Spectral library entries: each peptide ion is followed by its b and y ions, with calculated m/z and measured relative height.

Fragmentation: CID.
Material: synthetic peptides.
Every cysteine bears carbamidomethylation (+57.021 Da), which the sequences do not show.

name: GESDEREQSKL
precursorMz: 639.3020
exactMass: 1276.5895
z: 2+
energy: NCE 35
mz: [187.071,260.197,274.103,347.229,389.130,445.241,475.287,502.754,546.270,573.755,604.330,674.274,760.431,803.317,889.474,931.375,1004.501,1018.407,1091.533,1146.502]
relInt: [15,21,2,20,16,87,9,13,79,57,12,26,41,43,34,100,4,97,5,3]
label: ["b2","y2","b3","y3","b4","y7²⁺","y4","y8²⁺","y9²⁺","b10²⁺","y5","b6","y6","b7","y7","b8","y8","b9","y9","b10"]

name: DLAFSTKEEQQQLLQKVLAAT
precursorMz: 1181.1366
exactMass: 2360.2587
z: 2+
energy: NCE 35
mz: [375.224,447.224,474.292,534.256,542.840,575.275,602.387,635.304,639.304,703.333,730.446,735.420,759.875,763.398,816.417,843.530,863.989,880.447,892.441,914.512,944.494,956.614,958.028,994.028,1021.484,1031.563,1050.570,1067.081,1084.672,1086.089,1121.608,1123.623,1149.542,1212.731,1277.601,1340.790,1405.659,1469.832,1518.743,1598.875,1631.828,1726.970,1759.886,1828.017,1887.981,1915.049,1987.049]
relInt: [1,5,1,4,1,3,12,6,3,11,9,2,8,6,5,9,7,8,21,3,6,8,7,75,30,9,59,6,4,65,100,27,30,3,16,6,16,7,30,10,32,6,27,2,4,2,1]
label: ["y4","b4","y5","b5","y10²⁺","b10²⁺","y6","b6","b11²⁺","b12²⁺","y7","y13²⁺","b13²⁺","b7","b14²⁺","y8","y15²⁺","b15²⁺","b8","y16²⁺","b16²⁺","y9","y17²⁺","b17²⁺","b9","y18²⁺","b18²⁺","y19²⁺","y10","b19²⁺","b20²⁺","y20²⁺","b10","y11","b11","y12","b12","y13","b13","y14","b14","y15","b15","y16","b16","y17","b17"]

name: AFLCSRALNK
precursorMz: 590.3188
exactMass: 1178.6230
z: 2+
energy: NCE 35
mz: [219.113,261.156,301.193,332.197,344.709,368.184,374.240,403.703,424.724,445.277,460.245,481.266,492.228,517.266,554.800,579.260,601.378,688.410,735.361,806.398,848.441,919.482,961.525,1033.525,1108.593]
relInt: [24,21,1,11,1,1,5,1,17,10,3,100,2,7,35,2,7,33,15,15,65,66,42,49,1]
label: ["b2","y2","y5²⁺","b3","y6²⁺","b6²⁺","y3","b7²⁺","y7²⁺","y4","b8²⁺","y8²⁺","b4","b9²⁺","y9²⁺","b5","y5","y6","b6","b7","y7","b8","y8","b9","y9"]

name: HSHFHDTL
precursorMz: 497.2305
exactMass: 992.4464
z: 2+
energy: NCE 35
mz: [225.098,233.150,243.121,255.116,316.656,323.646,348.177,362.157,381.159,385.185,428.701,431.683,485.235,509.226,632.304,646.284,761.311,769.363,856.395,862.359]
relInt: [17,13,8,1,1,6,3,4,56,2,14,100,17,7,12,21,15,21,13,1]
label: ["b2","y2","y4²⁺","b4²⁺","y5²⁺","b5²⁺","y3","b3","b6²⁺","y6²⁺","y7²⁺","b7²⁺","y4","b4","y5","b5","b6","y6","y7","b7"]

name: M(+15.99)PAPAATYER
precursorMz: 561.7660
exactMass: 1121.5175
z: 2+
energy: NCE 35
mz: [175.119,245.095,304.162,316.133,320.158,355.677,404.203,413.185,439.722,467.225,484.222,488.248,555.260,568.273,639.310,656.307,710.347,807.400,819.371,878.437,948.413,975.489]
relInt: [1,25,2,23,1,1,14,1,23,3,2,3,1,4,7,1,6,100,1,15,1,4]
label: ["y1","b2","y2","b3","y5²⁺","y6²⁺","y7²⁺","b4","y8²⁺","y3","b5","y9²⁺","b6","y4","y5","b7","y6","y7","b8","y8","b9","y9"]

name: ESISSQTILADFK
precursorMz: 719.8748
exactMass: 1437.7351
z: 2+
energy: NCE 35
mz: [217.082,294.181,330.166,404.234,409.208,417.198,468.263,480.245,504.230,511.779,555.295,593.329,611.838,632.289,655.354,706.413,733.336,807.461,846.420,935.520,959.504,1022.552,1030.542,1109.584,1145.568,1222.668,1292.637,1309.700]
relInt: [2,32,4,1,49,7,8,60,2,2,7,100,32,11,5,31,2,49,8,33,10,45,11,73,17,7,4,1]
label: ["b2","y2","b3","y7²⁺","y3","b4","y8²⁺","y4","b5","y9²⁺","y10²⁺","y5","y11²⁺","b6","y12²⁺","y6","b7","y7","b8","y8","b9","y9","b10","y10","b11","y11","b12","y12"]

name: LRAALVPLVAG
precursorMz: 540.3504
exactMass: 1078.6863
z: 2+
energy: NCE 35
mz: [246.145,270.192,312.713,341.230,359.229,361.240,412.267,417.782,456.282,467.316,502.834,525.351,555.350,624.419,668.434,721.472,739.471,810.508,834.556,933.624,1004.661]
relInt: [2,1,1,1,1,2,1,12,34,96,100,3,2,41,1,1,1,1,13,9,1]
label: ["y3","b2","b6²⁺","b3","y4","b7²⁺","b4","b8²⁺","y5","b9²⁺","b10²⁺","b5","y6","b6","y7","b7","y8","y9","b8","b9","b10"]

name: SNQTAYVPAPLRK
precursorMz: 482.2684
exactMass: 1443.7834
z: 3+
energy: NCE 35
mz: [147.113,152.111,202.082,208.653,257.179,292.698,303.214,330.141,341.224,390.758,431.188,472.290,502.226,507.808,513.351,558.332,584.388,622.362,665.289,679.383,681.441,764.357,780.509,861.410,932.447,943.572,1014.609,1115.657]
relInt: [1,1,15,1,4,1,1,6,35,5,7,16,2,31,11,53,2,100,6,2,19,3,1,1,1,1,1,1]
label: ["y1","y2²⁺","b2","y3²⁺","y4²⁺","y5²⁺","y2","b3","y6²⁺","y7²⁺","b4","y8²⁺","b5","y9²⁺","y4","y10²⁺","y5","y11²⁺","b6","y12²⁺","y6","b7","y7","b8","b9","y8","y9","y10"]

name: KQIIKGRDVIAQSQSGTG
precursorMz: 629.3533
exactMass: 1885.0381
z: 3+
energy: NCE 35
mz: [177.087,234.108,242.168,257.161,306.216,321.140,370.245,449.199,470.290,483.329,519.825,536.231,576.367,611.424,611.885,638.318,664.290,668.445,675.914,702.365,719.430,735.327,758.908,783.460,815.450,824.547,826.976,848.411,855.487,879.479,906.010,939.573,947.479,1038.642,1062.506,1151.726,1218.607,1222.763,1275.629,1350.822,1403.724,1437.854,1516.808]
relInt: [1,2,1,1,1,3,4,2,11,9,10,11,34,46,46,1,3,2,22,3,17,8,2,100,13,2,69,2,79,55,3,1,2,1,1,1,1,1,1,1,1,1,1]
label: ["y2","y3","b4²⁺","b2","b5²⁺","y4","b3","y5","b8²⁺","b4","b9²⁺","y6","b10²⁺","b5","b11²⁺","y13²⁺","y7","b6","b12²⁺","y14²⁺","b13²⁺","y8","y15²⁺","b14²⁺","y16²⁺","b7","b15²⁺","y9","b16²⁺","y17²⁺","b17²⁺","b8","y10","b9","y11","b10","y12","b11","y13","b12","y14","b13","y15"]

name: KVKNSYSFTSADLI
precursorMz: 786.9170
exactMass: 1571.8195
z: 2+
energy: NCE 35
mz: [228.171,245.186,356.266,360.213,404.222,431.250,470.309,518.282,528.280,557.341,607.314,619.330,664.828,673.335,720.404,721.370,766.398,807.436,853.430,954.504,1016.494,1055.552,1103.526,1142.584,1213.621,1217.568,1328.648,1345.663,1444.732]
relInt: [1,3,3,1,1,3,4,2,4,5,6,6,100,8,23,60,8,7,3,14,3,11,2,5,7,2,8,3,3]
label: ["b2","y2","b3","y3","b7²⁺","y4","b4","y5","b9²⁺","b5","b11²⁺","y6","b12²⁺","y12²⁺","b6","b13²⁺","y7","b7","y8","b8","y9","b9","y10","b10","b11","y11","b12","y12","y13"]

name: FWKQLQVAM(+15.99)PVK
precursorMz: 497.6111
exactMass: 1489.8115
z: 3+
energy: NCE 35
mz: [147.113,281.157,330.691,334.155,343.234,352.200,394.720,416.229,462.250,465.763,490.269,501.282,561.307,574.800,579.339,590.309,623.326,660.375,672.379,672.860,703.393,788.433,831.451,901.518,930.520,1029.576,1148.592]
relInt: [2,4,6,25,9,6,6,14,1,15,11,1,30,2,100,4,6,37,30,30,8,3,5,1,3,1,1]
label: ["y1","y5²⁺","y6²⁺","b2","y3","b5²⁺","y7²⁺","b6²⁺","b3","b7²⁺","y4","b8²⁺","y5","b9²⁺","y10²⁺","b4","b10²⁺","y6","y11²⁺","b11²⁺","b5","y7","b6","y8","b7","y9","b9"]

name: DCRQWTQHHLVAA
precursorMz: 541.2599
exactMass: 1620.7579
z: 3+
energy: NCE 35
mz: [161.092,260.160,276.065,280.616,324.185,373.245,373.656,388.214,424.179,432.166,438.738,488.209,510.303,531.778,556.738,560.225,625.268,647.362,673.857,681.810,731.344,746.304,766.862,775.421,847.352,876.469,975.410,1062.548,1112.469]
relInt: [3,27,1,1,1,3,3,7,8,10,10,58,3,79,1,1,14,2,9,18,100,1,20,2,1,1,1,1,1]
label: ["y2","y3","b2","b4²⁺","y6²⁺","y4","b5²⁺","y7²⁺","b6²⁺","b3","y8²⁺","b7²⁺","y5","y9²⁺","b8²⁺","b4","b9²⁺","y6","y11²⁺","b10²⁺","b11²⁺","b5","b12²⁺","y7","b6","y8","b7","y9","b8"]

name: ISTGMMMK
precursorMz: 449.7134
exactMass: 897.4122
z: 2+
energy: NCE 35
mz: [147.113,201.123,278.153,299.132,302.171,349.655,359.193,393.171,409.194,490.233,540.234,597.256,621.273,698.303,752.314,785.335]
relInt: [2,29,3,1,1,8,1,1,5,1,2,14,1,100,4,37]
label: ["y1","b2","y2","y5²⁺","b3","y6²⁺","b4","y7²⁺","y3","b5","y4","y5","b6","y6","b7","y7"]